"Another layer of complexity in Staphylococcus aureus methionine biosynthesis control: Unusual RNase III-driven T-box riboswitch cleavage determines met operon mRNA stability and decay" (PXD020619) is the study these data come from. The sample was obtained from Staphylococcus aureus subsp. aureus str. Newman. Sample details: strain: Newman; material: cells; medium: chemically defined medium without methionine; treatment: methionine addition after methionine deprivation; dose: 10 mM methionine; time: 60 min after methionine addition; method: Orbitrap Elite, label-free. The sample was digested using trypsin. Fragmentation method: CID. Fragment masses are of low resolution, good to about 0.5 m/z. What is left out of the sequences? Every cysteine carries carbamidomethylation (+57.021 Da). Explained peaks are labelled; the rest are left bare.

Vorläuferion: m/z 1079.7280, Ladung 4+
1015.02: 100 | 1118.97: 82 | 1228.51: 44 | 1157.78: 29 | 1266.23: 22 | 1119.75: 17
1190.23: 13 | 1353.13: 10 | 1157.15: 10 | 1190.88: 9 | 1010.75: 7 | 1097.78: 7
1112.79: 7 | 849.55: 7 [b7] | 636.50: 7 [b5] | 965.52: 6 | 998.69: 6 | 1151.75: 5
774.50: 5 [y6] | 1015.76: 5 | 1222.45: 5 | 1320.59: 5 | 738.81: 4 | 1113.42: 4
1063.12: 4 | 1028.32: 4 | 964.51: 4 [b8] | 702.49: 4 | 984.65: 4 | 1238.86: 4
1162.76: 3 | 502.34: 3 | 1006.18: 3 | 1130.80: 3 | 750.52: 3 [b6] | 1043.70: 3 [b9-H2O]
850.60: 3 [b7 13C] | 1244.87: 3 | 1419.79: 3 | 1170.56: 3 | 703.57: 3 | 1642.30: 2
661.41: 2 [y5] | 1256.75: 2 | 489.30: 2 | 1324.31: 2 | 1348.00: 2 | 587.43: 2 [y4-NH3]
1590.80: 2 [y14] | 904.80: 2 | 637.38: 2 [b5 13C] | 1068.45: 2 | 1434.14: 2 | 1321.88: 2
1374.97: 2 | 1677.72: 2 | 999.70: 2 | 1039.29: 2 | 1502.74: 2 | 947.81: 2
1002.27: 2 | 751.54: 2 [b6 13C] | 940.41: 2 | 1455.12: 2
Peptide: FDPYLNVDPGTM(+15.99)SPYQHGEVFVTDDGAETDLDLGHYER
Assignment confidence: very likely
Mods: oxidation on M12; Monoisotopic mass: 4314.8964 Da; Precursor mass error: -3.1 ppm; Share of listed intensity explained: 8%; Protein's organism: Staphylococcus aureus; Measured neutral mass: 4314.883 Da; Residues whose order the peaks leave open: F1-L5, P9-D24, D25-D32, G34-R38